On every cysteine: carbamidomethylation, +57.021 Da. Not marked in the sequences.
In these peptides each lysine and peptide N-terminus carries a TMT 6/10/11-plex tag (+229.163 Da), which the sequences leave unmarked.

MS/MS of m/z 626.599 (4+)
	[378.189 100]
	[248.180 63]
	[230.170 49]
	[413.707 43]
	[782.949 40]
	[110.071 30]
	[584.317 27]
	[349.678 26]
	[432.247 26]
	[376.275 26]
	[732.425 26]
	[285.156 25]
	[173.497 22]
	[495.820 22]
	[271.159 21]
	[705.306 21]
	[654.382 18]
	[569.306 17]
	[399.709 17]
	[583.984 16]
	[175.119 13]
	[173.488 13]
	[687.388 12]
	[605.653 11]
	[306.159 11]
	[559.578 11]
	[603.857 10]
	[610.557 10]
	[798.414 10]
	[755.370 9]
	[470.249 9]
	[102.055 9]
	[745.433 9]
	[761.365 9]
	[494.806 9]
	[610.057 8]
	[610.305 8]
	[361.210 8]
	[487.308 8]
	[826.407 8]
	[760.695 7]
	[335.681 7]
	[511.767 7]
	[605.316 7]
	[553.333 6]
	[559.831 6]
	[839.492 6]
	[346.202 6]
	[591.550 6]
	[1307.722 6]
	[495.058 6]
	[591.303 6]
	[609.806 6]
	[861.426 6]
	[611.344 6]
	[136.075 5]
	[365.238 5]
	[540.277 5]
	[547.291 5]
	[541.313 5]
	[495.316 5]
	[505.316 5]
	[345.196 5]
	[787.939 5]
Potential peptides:
1. MAHEGALTGVTTDQKEK (99%)
Modified residues: only the fixed ones
Elemental formula: C99[13C]12H186N25[15N]3O34S
Share of listed intensity explained: 57%
Backbone bonds with an ion: 14 of 16
Interpreted peaks: 378.19 (b5++), 230.17 (cleaved tag), 413.71 (b6++), 782.95 (y10++), 110.07 (imm H), 349.68 (b4++), 432.25 (b2), 376.28 (y1), 732.43 (y9++), 285.16 (b3++), 495.82 (y4++), 654.38 (y7++), 569.31 (b3), 603.86 (y6++), 798.41 (a6), 755.37 (b5), 470.25 (b7++), 102.06 (imm E), 361.21 (b1), 487.31 (y2-H2O), 826.41 (b6), 511.77 (b8-H2O++), 553.33 (y5++), 839.49 (y11++), 540.28 (b9-H2O++), 541.31 (a3), 505.32 (y2)

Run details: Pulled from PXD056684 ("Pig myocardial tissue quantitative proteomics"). The biological material was derived from Sus scrofa domesticus. Conditions of this sample: strain: Large White; material: myocardial tissue. The peptides come from proteins digested with trypsin. Spectra were recorded on Orbitrap Fusion using HCD fragmentation.